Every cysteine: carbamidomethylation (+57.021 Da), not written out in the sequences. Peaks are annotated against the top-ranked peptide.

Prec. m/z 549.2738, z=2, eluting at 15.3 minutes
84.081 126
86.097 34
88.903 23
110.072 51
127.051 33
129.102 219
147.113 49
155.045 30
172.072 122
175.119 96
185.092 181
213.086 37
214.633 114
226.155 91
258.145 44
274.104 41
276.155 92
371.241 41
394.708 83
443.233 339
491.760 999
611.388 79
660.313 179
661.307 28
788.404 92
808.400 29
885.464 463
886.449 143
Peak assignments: y1+ at 175.119, y3+ at 371.241, y5+ at 660.313, y6+ at 788.404, y6++ at 394.708, y7+ at 885.464, y7++ at 443.233, y8++ at 491.760, b2+ at 213.086, a2+ at 185.092, internal PK at 226.155, immonium K-NH3 at 84.081
Shortlist:
- DPPKCEPVR, probability 99%
Modified residues: only the fixed ones
Molecular formula: C46H76N14O15S
Theoretical neutral mass: 1096.5335 Da
Cleavages seen: 6 of 8
Neutral mass: 1096.533 Da
Residues whose order the peaks leave open: C5-E6, P7-V8

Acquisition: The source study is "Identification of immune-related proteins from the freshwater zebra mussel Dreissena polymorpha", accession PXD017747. The analysed material came from Dreissena polymorpha. Digestion enzyme: trypsin. Note that the instrument was Q Exactive HF.